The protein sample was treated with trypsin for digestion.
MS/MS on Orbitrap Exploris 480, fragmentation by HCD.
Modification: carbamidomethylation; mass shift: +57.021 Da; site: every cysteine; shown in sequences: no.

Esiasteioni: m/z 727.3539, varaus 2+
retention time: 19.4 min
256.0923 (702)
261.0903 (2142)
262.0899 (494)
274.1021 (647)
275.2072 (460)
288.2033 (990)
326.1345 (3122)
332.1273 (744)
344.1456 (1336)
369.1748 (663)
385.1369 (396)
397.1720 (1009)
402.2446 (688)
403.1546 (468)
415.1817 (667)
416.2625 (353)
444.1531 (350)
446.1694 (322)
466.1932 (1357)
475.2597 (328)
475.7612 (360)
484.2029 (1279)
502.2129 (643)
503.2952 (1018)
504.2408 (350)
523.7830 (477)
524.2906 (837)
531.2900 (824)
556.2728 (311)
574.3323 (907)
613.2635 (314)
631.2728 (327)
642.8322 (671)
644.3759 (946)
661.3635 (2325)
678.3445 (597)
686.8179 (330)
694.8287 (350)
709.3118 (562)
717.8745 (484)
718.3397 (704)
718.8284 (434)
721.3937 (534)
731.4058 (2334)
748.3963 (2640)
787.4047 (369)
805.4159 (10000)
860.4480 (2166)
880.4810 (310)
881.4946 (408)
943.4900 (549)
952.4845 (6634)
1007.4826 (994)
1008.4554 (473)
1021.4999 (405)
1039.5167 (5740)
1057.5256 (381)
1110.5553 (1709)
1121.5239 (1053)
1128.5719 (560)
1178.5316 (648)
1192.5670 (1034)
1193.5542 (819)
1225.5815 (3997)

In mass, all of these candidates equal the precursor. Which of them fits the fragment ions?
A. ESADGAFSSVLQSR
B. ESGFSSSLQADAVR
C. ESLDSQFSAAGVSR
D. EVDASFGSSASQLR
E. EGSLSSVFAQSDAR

D - EVDASFGSSASQLR.

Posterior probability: 0.90
Assignments: {"y2": 288.2033, "y3": 416.2625, "y4": 503.2952, "y5": 574.3323, "y6": 661.3635, "y7": 748.3963, "y8": 805.4159, "y9": 952.4845, "y10": 1039.5167, "y11": 1110.5553, "y12": 1225.5815, "b3": 344.1456, "b4": 415.1817, "b5": 502.2129, "y8-H2O": 787.4047, "y10-H2O": 1021.4999, "b3-H2O": 326.1345, "b4-H2O": 397.1720, "b5-H2O": 484.2029, "b6-H2O": 631.2728, "precursor-H2O^2": 718.3397, "int(DAS-H2O)": 256.0923, "int(DAS)": 274.1021}
Apparently also in the isolation window: MEANM[Oxidation]ESLENLR/2 at m/z 726.83, with b2 261.0903, b3 332.1273, y3 402.2446, b4 446.1694, y4 531.2900, y5 644.3759, y6 731.4058, y7 860.4480, y8 1007.4826, y9 1121.5239, y10 1192.5670